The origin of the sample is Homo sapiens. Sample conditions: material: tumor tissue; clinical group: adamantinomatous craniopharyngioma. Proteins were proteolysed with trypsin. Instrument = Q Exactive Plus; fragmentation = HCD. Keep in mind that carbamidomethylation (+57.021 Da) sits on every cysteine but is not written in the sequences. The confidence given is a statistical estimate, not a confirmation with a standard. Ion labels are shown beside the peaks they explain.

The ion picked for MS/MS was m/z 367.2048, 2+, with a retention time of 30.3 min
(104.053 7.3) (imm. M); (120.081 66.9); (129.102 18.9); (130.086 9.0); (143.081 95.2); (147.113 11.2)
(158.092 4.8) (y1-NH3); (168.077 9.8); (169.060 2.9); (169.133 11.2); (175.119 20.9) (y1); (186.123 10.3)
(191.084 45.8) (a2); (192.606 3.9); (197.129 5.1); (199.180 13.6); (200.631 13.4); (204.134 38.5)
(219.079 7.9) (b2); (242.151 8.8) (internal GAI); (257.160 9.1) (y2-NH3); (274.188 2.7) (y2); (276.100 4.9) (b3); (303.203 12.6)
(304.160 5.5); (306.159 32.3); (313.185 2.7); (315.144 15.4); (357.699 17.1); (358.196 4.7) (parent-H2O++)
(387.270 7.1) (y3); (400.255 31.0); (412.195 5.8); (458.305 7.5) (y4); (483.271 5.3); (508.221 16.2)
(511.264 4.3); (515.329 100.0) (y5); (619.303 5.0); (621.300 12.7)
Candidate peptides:
1. SMGAIVR, probability 0.90
Formula: C30H56N10O9S
Theoretical neutral mass: 732.3952 Da
Precursor mass error: -0.3 ppm
Intensity explained: 33%
Bonds covered: 5 of 6
Order not fixed by the main ion series: S1-M2